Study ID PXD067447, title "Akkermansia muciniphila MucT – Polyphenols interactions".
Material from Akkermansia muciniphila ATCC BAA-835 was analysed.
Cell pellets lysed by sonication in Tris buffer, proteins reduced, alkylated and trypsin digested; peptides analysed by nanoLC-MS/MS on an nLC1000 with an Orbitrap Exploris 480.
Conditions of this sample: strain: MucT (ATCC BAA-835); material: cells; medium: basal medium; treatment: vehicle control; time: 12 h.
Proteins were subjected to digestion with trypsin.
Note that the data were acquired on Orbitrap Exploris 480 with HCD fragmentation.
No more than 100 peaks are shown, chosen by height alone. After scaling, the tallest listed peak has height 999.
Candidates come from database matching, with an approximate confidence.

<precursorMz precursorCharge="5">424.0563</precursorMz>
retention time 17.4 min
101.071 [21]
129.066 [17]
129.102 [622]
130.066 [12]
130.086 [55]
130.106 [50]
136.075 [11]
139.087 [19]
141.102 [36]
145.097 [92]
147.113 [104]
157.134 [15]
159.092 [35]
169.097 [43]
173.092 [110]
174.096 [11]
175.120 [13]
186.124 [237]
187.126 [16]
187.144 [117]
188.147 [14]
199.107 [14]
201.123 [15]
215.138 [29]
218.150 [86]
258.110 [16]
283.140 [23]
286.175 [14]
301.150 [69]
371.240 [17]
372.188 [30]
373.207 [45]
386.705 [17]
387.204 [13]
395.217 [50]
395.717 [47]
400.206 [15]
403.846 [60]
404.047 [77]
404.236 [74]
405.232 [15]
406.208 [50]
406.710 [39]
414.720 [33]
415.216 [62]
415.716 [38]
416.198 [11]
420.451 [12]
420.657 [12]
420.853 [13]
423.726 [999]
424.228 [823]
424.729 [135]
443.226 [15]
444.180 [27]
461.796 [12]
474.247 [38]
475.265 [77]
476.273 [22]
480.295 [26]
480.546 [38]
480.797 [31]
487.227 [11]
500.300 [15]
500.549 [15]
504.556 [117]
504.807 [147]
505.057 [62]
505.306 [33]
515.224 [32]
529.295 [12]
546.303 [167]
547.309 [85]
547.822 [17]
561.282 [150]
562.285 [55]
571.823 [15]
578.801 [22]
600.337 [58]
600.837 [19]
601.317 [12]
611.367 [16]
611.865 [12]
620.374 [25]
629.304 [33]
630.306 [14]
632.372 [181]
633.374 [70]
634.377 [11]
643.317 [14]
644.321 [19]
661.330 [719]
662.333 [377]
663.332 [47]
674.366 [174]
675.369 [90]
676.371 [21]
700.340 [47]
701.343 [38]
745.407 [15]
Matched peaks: 674.366 y(6); 675.369 y(6) isotope; 373.207 y(7) 2+; 676.371 y(6) 2nd isotope; 745.407 y(7); 175.120 y(1); 420.657 parent-NH3 5+; 420.451 parent-H2O 5+
Peptide: KLSFIILSLVSGLAFSAPPR 40%